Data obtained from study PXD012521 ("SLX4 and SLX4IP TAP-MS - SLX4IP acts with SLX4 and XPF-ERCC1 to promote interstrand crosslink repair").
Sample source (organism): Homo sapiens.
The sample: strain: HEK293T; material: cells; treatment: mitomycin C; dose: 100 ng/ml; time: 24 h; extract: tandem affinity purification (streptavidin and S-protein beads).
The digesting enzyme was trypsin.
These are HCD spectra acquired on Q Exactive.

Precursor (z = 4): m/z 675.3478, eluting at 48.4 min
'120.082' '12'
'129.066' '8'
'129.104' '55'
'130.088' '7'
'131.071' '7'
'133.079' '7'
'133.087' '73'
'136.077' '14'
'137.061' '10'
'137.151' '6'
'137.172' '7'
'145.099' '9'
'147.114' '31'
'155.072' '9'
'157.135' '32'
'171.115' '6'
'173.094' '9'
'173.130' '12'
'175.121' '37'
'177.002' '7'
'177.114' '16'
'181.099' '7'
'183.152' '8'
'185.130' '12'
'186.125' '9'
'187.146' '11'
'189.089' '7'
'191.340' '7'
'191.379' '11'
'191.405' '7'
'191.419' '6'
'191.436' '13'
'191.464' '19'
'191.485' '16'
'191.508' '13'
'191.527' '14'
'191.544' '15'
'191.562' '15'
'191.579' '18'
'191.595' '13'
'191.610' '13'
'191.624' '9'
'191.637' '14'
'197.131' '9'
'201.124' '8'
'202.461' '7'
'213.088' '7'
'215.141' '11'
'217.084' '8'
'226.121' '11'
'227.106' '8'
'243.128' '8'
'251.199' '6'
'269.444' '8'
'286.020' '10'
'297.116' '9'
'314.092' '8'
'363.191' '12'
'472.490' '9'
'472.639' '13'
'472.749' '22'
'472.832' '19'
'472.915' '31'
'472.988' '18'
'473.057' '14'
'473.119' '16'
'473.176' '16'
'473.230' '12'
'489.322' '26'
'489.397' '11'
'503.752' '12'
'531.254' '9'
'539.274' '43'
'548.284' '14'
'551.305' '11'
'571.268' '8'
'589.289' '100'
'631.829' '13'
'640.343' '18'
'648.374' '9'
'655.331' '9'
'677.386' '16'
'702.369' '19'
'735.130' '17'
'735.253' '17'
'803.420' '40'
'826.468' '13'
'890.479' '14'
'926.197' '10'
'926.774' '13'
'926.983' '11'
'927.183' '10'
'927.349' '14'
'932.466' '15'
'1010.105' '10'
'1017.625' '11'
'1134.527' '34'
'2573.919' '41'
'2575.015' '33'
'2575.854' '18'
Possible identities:
* QSKPQPDAATALAITADSETLPESEK: fairly confident
Modifications: none
Cleavages seen: 9 of 25
From protein: DNA repair endonuclease XPF (ERCC4, Q92889)
Position in protein: 818-843
Species: Homo sapiens
Order taken from the database: Q1-A11, L12-A13, I14-A16, D17-S18, P22-E23, S24-E25
Peak assignments: 147.114 -> y1 | 363.191 -> y3 | 589.289 -> y5 | 702.369 -> y6 | 803.420 -> y7 | 932.466 -> y8 | 1134.527 -> y10 | 548.284 -> b11++ | 640.343 -> b13++ | 129.104 -> y1-H2O | 130.088 -> y1-NH3 | 173.094 -> y3-H2O++ | 503.752 -> b10-H2O++ | 539.274 -> b11-H2O++ | 631.829 -> b13-NH3++